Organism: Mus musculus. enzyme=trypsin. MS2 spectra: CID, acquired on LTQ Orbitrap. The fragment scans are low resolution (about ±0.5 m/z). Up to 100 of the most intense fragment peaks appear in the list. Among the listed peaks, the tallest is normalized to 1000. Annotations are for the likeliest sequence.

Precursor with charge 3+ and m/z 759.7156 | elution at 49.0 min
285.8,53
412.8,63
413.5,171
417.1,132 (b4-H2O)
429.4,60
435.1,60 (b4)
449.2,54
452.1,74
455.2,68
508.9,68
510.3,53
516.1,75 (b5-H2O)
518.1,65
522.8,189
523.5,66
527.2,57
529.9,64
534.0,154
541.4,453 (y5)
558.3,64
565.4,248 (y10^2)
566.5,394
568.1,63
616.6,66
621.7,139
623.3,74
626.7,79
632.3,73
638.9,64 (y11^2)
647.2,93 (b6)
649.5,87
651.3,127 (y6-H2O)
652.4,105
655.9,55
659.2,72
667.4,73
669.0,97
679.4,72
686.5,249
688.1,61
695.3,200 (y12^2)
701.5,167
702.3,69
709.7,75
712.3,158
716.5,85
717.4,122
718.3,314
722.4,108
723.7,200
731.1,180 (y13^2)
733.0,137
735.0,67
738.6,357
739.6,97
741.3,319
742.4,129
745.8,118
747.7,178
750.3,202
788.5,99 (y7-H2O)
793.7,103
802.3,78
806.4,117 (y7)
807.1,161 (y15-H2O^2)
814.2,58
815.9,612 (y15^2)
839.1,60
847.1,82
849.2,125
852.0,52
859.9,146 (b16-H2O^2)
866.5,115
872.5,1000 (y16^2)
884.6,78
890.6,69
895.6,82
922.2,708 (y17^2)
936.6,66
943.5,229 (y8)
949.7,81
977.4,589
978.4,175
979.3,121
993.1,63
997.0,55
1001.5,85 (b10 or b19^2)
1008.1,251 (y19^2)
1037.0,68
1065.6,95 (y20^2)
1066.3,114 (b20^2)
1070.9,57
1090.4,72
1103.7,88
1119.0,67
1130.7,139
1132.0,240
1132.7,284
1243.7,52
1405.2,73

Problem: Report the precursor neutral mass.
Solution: Result 2276.125 Da; calc: (m/z − 1.00728) × 3.

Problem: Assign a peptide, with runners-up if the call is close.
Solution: M[+15.9949]DGDVIIGALFSVHHQPPAEK
Est. probability: 0.99